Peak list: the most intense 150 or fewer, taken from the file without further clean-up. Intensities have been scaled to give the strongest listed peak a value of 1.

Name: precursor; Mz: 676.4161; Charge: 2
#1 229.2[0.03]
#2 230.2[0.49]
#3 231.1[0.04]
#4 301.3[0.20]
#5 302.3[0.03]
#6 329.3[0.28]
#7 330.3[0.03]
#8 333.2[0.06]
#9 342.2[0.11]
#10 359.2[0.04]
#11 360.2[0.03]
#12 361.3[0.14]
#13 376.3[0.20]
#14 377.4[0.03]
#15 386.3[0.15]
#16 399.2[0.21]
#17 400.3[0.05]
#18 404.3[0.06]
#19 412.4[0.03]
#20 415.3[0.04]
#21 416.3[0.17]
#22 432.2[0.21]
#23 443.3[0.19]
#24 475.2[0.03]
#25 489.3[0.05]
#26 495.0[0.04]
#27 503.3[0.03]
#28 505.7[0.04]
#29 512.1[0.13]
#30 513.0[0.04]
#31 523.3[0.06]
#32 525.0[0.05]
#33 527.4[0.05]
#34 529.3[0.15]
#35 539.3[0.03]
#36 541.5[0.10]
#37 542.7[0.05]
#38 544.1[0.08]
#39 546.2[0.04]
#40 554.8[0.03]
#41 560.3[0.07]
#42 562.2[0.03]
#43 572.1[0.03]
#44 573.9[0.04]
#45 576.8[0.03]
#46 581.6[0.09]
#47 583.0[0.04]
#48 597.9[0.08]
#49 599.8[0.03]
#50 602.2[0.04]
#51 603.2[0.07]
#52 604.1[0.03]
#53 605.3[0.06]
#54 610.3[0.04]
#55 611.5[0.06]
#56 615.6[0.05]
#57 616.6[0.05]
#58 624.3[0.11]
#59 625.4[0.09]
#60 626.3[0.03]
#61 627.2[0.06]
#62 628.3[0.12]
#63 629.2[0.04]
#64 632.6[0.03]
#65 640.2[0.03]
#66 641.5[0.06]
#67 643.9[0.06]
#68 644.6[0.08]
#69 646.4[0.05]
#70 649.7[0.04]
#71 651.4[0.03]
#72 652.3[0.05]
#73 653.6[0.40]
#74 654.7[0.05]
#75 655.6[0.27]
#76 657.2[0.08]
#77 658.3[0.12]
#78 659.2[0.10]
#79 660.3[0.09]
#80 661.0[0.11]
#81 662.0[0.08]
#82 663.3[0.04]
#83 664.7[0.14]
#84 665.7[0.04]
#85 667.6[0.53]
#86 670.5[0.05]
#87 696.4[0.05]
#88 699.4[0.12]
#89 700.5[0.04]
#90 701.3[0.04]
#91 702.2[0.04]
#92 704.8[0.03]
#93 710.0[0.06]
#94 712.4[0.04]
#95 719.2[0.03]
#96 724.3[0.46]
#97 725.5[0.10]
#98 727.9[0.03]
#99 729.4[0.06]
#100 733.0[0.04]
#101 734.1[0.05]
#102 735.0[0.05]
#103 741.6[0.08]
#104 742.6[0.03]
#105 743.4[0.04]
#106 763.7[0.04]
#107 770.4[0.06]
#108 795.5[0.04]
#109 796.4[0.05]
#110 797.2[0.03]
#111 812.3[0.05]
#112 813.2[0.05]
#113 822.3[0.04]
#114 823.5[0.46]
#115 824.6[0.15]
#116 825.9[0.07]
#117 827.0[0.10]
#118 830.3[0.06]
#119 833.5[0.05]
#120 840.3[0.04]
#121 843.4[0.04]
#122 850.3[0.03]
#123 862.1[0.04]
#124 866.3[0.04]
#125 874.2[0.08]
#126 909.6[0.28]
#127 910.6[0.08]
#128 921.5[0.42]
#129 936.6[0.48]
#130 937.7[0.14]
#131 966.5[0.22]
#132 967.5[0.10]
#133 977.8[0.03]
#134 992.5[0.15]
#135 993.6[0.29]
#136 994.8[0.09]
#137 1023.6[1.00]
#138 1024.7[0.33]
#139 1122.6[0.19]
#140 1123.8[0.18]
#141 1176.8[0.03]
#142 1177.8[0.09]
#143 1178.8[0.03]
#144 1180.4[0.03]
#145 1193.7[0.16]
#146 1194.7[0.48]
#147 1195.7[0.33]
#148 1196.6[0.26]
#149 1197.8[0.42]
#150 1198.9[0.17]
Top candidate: [TMT6plex]-VGGPLAVLGPSR
Confidence in the match: confident
Could also be: -
Mods: a TMT 6/10/11-plex tag on the N-terminus | Formula: C58[13C]4H107N16[15N]O16 | Theoretical neutral mass: 1350.8186 Da | Cleavages seen: 9 of 11 | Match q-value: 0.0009 | Protein: SH2B adapter protein 1 (SH2B1, Q9NRF2) | Residues whose order the peaks leave open: P4-L5, P10-S11
Assignments: 301.3 a1; 329.3 b1; 342.2 y3-NH3; 359.2 y3; 386.3 b2; 399.2 y4-NH3; 400.3 y4-NH3 iso1; 415.3 a3; 416.3 y4; 443.3 b3; 529.3 y5; 628.3 y6; 629.2 y6 iso1; 653.6 b5; 654.7 b5 iso1; 667.6 precursor-H2O^2+; 699.4 y7; 700.5 y7 iso1; 724.3 b6; 725.5 b6 iso1; 823.5 b7; 824.6 b7 iso1; 909.6 y9; 910.6 y9 iso1; 936.6 b8; 937.7 b8 iso1; 966.5 y10; 967.5 y10 iso1; 993.6 b9; 1023.6 y11; 1024.7 y11 iso1; 1177.8 b11; 1178.8 b11 iso1

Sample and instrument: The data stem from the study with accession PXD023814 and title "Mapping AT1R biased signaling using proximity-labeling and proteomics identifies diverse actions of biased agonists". The biological source of the sample is Homo sapiens. Sample details: material: cells (streptavidin-enriched proximity-labeled proteins); genotype: doxycycline-inducible AT1R-APEX overexpression; extract: biotin-streptavidin enrichment; method: TMT multiplexed labeling, Orbitrap. The protease used was trypsin. Precursors were fragmented using CID. The fragment scans are low resolution (about ±0.5 m/z).